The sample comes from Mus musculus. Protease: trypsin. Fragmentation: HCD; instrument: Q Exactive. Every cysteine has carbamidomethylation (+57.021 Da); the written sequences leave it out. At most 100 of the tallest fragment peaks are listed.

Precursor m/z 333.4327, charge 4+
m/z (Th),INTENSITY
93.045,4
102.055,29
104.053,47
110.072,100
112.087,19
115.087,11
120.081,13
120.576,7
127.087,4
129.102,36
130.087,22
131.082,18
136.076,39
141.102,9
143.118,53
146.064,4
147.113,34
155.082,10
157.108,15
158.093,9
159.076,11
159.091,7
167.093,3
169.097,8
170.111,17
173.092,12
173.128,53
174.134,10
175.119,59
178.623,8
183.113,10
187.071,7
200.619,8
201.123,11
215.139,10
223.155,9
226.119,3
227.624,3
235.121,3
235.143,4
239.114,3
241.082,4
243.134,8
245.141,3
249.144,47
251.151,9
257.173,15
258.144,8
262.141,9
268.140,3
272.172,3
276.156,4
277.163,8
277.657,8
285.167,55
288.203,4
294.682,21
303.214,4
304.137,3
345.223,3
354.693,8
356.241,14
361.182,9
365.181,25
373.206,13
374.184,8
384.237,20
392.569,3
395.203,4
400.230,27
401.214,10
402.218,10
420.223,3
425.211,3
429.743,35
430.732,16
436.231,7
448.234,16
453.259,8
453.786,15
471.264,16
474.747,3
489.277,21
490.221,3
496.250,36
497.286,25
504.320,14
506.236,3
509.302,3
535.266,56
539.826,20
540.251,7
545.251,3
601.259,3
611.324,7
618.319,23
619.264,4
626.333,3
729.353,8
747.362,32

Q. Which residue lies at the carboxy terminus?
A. Lysine, K.

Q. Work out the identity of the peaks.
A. 102.055 [immonium E]; 112.087 [immonium R-NH3]; 129.102 [y1-H2O]; 130.087 [y1-NH3]; 147.113 [y1]; 227.624 [b4-NH3²⁺]; 245.141 [y4²⁺]; 257.173 [a2]; 268.140 [b2-NH3]; 285.167 [b2]; 303.214 [y2]; 356.241 [a3]; 365.181 [y6-H2O²⁺]; 374.184 [y6²⁺]; 384.237 [b3]; 453.259 [b4-H2O]; 471.264 [b4]; 489.277 [y4]; 506.236 [b9-NH3²⁺]; 618.319 [y5]; 729.353 [y6-H2O]; 747.362 [y6]

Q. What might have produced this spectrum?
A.
* RQVSIEEGERK | 0.99

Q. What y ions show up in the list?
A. y1, y2, y4, y5 and y6.

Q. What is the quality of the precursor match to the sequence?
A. A theoretical m/z of 333.4323 puts the error at +1.2 ppm.

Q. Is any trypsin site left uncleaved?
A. Yes, 2; the enzyme did not cut after R1 and R10.